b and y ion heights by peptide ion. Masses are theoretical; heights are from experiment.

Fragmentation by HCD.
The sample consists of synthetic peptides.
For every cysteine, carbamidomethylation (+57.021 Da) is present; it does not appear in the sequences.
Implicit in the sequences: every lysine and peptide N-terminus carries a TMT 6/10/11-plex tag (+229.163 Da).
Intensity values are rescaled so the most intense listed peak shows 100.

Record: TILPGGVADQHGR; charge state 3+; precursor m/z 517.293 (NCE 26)
175.119 5 y1+
185.103 2 y3++
232.140 10 y2+
249.133 7 y4++
306.646 10 y5++
331.218 3 b1+
342.165 37 y6++
369.199 12 y3+
391.699 9 y7++
420.210 11 y8++
444.302 36 b2+
448.720 2 y9++
497.247 80 y10++
553.789 3 y11++
557.386 100 b3+
612.285 37 y5+
659.869 2 b11++
683.322 72 y6+
688.380 2 b12++
711.460 9 b5+
768.482 72 b6+
782.390 5 y7+
839.412 8 y8+
867.550 17 b7+
896.433 21 y9+
938.587 2 b8+
993.486 13 y10+
1053.614 6 b9+
1181.673 2 b10+

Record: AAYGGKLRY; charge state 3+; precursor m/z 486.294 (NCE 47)
182.081 36 y1+
301.207 67 b1+
338.182 20 y2+
372.244 100 b2+
461.787 16 y6++
503.808 28 b6++
535.308 30 b3+
592.329 22 b4+
649.351 25 b5+
922.567 25 y6+

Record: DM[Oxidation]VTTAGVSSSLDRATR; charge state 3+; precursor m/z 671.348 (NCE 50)
175.119 74 y1+
252.156 41 y4++
276.167 12 y2+
309.670 2 y5++
345.197 100 b1+
347.204 53 y3+
366.212 5 y6++
409.728 7 y7++
453.244 6 y8++
492.233 32 b2+
496.760 4 y9++
503.305 19 y4+
546.294 2 y10++
574.805 4 y11++
591.301 11 b3+
618.332 3 y5+
660.847 15 y13++
692.349 7 b4+
793.396 6 b5+
864.433 3 b6+
905.480 2 y8+
921.455 5 b7+
992.512 9 y9+
1107.555 1 b9+
1148.602 2 y11+
1219.639 2 y12+

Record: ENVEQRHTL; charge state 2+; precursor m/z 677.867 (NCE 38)
359.213 60 b1+
370.208 40 y3+
473.256 40 b2+
493.267 90 b6++
526.310 10 y4+
561.796 30 b7++
572.324 50 b3+
612.320 20 b8++
654.368 80 y5+
701.367 100 b4+
783.411 20 y6+
829.425 30 b5+
882.479 10 y7+
985.526 10 b6+
996.522 40 y8+

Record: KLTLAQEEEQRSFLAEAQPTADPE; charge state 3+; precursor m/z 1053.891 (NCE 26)
245.113 83 y2+
360.140 16 y3+
431.177 2 y4+
493.344 1 b5++
557.373 2 b6++
621.895 3 b7++
629.278 54 y6+
686.416 2 b8++
750.937 2 b9++
757.336 6 y7+
814.967 1 b10++
828.373 1 y8+
893.017 5 b11++
936.533 2 b12++
1010.067 7 b13++
1066.609 15 b14++
1102.128 13 b15++
1141.537 1 y11+
1166.649 17 b16++
1202.168 21 b17++
1266.197 100 b18++
1365.247 6 b20++
1400.766 10 b21++
1458.279 35 b22++

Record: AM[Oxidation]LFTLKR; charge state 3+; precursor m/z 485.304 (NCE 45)
175.119 100 y1+
266.692 5 y2++
301.207 66 b1+
323.234 49 y3++
373.758 7 y4++
447.292 12 y5++
448.243 26 b2+
503.834 18 y6++
561.327 12 b3+
708.395 3 b4+
809.443 1 b5+
893.577 12 y5+

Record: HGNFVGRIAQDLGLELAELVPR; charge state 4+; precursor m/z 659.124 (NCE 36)
175.119 10 y1+
269.650 3 b3++
272.172 23 y2+
343.185 3 b4++
367.229 6 b1+
371.240 16 y3+
421.230 2 b6++
475.591 9 b11+++
484.324 27 y4+
499.280 4 b7++
532.293 6 b13+++
538.294 2 b3+
591.341 3 b9++
613.367 36 y5+
655.370 6 b10++
684.404 48 y6+
712.883 53 b11++
769.425 17 b12++
784.430 3 b5+
797.488 21 y7+
797.936 100 b13++
854.478 36 b14++
919.000 64 b15++
926.531 14 y8+
975.542 7 b16++
1011.060 4 b17++
1075.581 9 b18++
1096.636 4 y10+

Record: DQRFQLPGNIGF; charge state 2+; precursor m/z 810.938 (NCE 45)
166.086 40 y1+
223.108 17 y2+
345.197 100 b1+
473.256 22 b2+
509.288 11 b6++
557.814 7 b7++
586.325 14 b8++
604.309 4 y6+
629.357 24 b3+
643.346 18 b9++
717.393 3 y7+
776.425 16 b4+
845.452 3 y8+
904.484 10 b5+
1017.568 4 b6+
1171.642 2 b8+
1276.680 3 y11+
1285.685 5 b9+